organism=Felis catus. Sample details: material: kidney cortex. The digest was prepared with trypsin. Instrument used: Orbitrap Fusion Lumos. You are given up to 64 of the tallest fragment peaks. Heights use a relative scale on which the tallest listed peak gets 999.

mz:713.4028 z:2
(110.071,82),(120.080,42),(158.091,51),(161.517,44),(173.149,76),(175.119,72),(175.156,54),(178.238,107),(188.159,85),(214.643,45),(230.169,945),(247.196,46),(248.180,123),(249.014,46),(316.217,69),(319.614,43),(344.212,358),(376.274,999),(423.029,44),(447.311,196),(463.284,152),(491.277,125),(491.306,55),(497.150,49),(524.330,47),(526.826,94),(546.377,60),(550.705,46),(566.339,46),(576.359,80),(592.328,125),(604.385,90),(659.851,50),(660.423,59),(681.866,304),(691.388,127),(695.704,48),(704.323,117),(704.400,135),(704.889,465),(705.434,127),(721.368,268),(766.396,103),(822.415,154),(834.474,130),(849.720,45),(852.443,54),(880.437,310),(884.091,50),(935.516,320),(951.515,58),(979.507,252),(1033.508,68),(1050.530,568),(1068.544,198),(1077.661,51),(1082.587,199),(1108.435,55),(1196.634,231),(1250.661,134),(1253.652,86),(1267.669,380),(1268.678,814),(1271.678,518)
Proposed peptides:
  (+229.16)-NFTETLDK(+229.16) (secure)
Calculated mass: 1424.7917 Da
Bonds covered: 7 of 7
From protein: Acyl-coenzyme A oxidase (ACOX2, A0ABI7YSE2)
Precursor neutral mass: 1424.791 Da
Stretches of unproven order: none
Ion assignments: 120.080 (immonium F), 230.169 (whole tag), 316.217 (a1), 344.212 (b1), 376.274 (y1), 463.284 (a2), 491.277 (b2), 491.306 (y2), 592.328 (b3), 604.385 (y3), 704.400 (p-H2O++), 704.889 (p-NH3++), 705.434 (y4), 721.368 (b4), 822.415 (b5), 834.474 (y5), 935.516 (b6), 1033.508 (b7-NH3), 1050.530 (b7), 1082.587 (y7)